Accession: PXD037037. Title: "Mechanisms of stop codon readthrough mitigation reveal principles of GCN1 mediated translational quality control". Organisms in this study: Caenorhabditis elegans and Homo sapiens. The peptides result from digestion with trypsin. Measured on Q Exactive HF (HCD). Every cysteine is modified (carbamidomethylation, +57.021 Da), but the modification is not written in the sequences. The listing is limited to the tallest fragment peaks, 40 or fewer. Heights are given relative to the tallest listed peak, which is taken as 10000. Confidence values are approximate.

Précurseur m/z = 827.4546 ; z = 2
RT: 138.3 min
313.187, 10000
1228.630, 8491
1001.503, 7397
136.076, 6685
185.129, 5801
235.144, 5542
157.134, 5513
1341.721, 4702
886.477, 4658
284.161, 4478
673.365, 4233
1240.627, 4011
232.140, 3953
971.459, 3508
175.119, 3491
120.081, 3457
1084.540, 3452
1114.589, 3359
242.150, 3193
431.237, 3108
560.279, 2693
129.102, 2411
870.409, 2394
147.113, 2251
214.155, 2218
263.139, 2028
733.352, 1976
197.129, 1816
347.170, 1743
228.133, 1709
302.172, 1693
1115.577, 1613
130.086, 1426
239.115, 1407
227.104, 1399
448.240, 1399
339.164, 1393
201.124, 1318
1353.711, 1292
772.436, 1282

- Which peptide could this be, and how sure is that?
  ALQINIDNVLEQQR
Confidence: 0.99
Runners-up: none

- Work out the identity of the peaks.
  157.134 [a2] | 175.119 [y1] | 185.129 [b2] | 214.155 [int. LQ-CO] | 228.133 [int. IN] | 242.150 [int. LQ] | 313.187 [b3] | 431.237 [y3] | 560.279 [y4] | 673.365 [y5] | 772.436 [y6] | 886.477 [y7] | 1001.503 [y8] | 1114.589 [y9] | 1228.630 [y10] | 1341.721 [y11]

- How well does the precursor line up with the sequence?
  That is an error of +6.1 ppm, since the calculated m/z is 827.4496.